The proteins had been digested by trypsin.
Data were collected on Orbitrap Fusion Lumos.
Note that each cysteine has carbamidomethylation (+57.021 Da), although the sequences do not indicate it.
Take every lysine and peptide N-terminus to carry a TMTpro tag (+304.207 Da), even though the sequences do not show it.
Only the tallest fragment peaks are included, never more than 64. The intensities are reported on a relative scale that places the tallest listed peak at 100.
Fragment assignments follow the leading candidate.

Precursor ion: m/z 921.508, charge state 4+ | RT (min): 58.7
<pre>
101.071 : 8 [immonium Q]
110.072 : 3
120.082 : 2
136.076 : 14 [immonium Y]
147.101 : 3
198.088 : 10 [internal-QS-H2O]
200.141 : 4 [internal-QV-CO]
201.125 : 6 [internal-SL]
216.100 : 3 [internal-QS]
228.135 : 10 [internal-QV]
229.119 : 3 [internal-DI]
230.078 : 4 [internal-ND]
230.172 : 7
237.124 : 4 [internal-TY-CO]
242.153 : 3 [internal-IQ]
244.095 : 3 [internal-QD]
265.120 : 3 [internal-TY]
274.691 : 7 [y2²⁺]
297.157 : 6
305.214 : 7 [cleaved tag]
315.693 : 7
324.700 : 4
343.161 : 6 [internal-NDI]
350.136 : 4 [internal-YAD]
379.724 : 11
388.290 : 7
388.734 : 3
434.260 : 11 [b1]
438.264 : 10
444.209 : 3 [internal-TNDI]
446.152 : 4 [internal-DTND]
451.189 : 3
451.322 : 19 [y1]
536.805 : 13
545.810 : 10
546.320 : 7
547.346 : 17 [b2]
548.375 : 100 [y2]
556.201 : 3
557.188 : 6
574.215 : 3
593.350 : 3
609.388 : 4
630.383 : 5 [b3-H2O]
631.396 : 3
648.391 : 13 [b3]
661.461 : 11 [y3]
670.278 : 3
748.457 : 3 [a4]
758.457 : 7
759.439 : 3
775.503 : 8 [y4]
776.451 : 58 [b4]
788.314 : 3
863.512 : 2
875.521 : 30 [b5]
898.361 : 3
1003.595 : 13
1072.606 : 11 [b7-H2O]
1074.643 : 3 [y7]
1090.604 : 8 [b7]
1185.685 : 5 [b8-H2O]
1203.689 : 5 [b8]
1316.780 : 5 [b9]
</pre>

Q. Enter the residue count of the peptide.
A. Its length is 27 residues.

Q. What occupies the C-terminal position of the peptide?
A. Lysine, written K.

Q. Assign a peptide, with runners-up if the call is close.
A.
1) EITQVQSLIQDTNDINDITYADLNLPK [0.90]

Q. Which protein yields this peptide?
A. Tyrosine-protein phosphatase non-receptor type substrate 1 (Sirpa, P97797), residues 421 to 447.

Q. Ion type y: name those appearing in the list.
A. y1, y2, y3, y4 and y7.

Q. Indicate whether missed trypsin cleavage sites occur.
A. Missed cleavages: none.

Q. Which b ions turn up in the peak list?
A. b1, b2, b3, b4, b5, b7, b8 and b9.